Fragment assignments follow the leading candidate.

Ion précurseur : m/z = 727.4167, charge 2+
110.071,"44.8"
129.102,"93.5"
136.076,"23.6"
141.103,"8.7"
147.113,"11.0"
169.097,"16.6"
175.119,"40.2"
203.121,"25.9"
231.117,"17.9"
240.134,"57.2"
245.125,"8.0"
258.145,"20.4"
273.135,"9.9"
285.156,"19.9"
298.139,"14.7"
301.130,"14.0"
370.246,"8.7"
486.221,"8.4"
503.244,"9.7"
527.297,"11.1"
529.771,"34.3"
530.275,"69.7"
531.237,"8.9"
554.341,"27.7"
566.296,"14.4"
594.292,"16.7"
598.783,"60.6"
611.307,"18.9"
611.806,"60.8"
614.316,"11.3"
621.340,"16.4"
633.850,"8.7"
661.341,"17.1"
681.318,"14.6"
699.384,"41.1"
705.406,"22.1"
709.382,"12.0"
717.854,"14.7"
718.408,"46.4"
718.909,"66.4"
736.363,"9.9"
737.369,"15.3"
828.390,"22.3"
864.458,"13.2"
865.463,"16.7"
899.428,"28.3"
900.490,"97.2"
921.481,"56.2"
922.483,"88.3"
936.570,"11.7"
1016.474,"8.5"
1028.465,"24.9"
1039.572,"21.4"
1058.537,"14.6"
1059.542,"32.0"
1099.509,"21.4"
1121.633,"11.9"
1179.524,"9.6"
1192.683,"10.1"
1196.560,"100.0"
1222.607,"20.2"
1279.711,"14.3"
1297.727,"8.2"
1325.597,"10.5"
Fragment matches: 175.119 = y1 +R | 900.490 = y9 | 285.156 = b3 +LGN | 554.341 = b5 +IR | 936.570 = b9 | 1121.633 = b11 +GQ | 1192.683 = b12 +A | 1279.711 = b13 +S | 245.125 = y2-NH3 | 1039.572 = y10-NH3 | 633.850 = y12-NH3(2+) | 705.406 = b7-NH3 | 718.408 = prec-H2O(2+) | 718.909 = prec-NH3(2+)
Interpretation: LGNIRPATIGQASR, probable
Calculated monoisotopic mass: 1452.8161 Da; Error: +1.9 ppm; Intensity explained: 24%; Bonds covered: 6 of 13; From protein: tRNA uridine 5-carboxymethylaminomethyl modification enzyme MnmG (mnmG, B2UQB0); Position in protein: 591-604
Probably co-isolated: KEPAEAFDQYQK [z=2] - 147.113 = y1 | 258.145 = b2 | 566.296 = y4 | 681.318 = y5 | 828.390 = y6 | 899.428 = y7 | 1016.474 = b9 | 1028.465 = y8 | 1099.509 = y9 | 1196.560 = y10 | 1325.597 = y11

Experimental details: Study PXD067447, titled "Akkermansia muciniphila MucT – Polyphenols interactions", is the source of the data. Material from Akkermansia muciniphila ATCC BAA-835 was analysed. Conditions of this sample: strain: MucT (ATCC BAA-835); material: cells; medium: basal medium; treatment: vehicle control; time: 12 h. Digest: trypsin. Acquisition details: instrument Orbitrap Exploris 480, fragmentation HCD.